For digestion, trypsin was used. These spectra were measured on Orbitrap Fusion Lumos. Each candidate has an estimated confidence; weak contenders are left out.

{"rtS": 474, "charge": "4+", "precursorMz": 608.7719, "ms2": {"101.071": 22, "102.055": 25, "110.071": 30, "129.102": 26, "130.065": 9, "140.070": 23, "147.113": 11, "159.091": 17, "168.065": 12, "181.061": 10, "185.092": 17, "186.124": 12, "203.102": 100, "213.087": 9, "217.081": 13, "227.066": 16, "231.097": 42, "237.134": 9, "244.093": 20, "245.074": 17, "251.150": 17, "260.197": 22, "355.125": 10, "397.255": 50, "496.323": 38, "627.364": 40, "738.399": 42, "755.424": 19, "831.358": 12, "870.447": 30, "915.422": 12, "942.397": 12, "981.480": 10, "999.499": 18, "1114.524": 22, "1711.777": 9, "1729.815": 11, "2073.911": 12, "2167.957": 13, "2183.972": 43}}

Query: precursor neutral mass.
(m/z − 1.00728) × 4 = 2431.058 Da.

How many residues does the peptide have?
Peptide length = 20 residues.

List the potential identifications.
- TEQDETGKWNEDEDQMVHLK - secure, 99%

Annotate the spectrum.
a2 at 203.102, y3 at 397.255, y18-H2O at 2183.972, b2 at 231.097, y6-NH3 at 738.399, y5 at 627.364, y4 at 496.323, Imm-H at 110.071, y7 at 870.447, y1-H2O at 129.102, Imm-E at 102.055, y9 at 1114.524, Imm-Q at 101.071, y2 at 260.197, int QD at 244.093, y6 at 755.424, y8 at 999.499, int HL at 251.150, Imm-W at 159.091, int DE at 245.074, int DE-H2O at 227.066, int DE-CO at 217.081, int GK at 186.124, y17 at 2073.911, y15^2 at 915.422, y1 at 147.113, y8-H2O at 981.480, y14-NH3 at 1711.777, int VH at 237.134, b2-H2O at 213.087

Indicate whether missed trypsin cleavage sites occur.
Yes: after K8 (1 in all).